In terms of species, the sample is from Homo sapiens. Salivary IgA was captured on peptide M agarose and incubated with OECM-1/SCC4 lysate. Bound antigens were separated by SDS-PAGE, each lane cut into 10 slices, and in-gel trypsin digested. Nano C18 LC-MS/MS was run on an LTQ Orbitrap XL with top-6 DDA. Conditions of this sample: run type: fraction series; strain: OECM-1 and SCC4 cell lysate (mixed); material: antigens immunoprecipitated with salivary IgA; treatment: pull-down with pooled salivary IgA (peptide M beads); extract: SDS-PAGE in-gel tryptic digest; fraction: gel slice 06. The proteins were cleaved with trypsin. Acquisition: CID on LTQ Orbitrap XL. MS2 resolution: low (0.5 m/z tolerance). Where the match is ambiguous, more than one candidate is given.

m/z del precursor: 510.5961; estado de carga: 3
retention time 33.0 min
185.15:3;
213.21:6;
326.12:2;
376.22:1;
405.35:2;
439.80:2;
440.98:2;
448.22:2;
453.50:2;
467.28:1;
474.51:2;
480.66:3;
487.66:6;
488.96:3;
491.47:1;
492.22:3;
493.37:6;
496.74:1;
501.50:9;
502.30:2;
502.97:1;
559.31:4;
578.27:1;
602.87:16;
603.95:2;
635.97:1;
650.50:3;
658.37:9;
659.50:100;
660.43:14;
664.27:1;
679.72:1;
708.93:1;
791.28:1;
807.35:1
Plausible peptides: {"LVLSDC(+71.04)ATSHGSLR": "very low, 35%", "other": "moderate, 65%"}
Precursor neutral mass: 1528.766 Da
Annotated peaks:
* 501.50 = y9++
* 559.31 = y10++
* 602.87 = y11++
* 659.50 = y12++
* 213.21 = b2
* 650.50 = y12-H2O++
* 185.15 = a2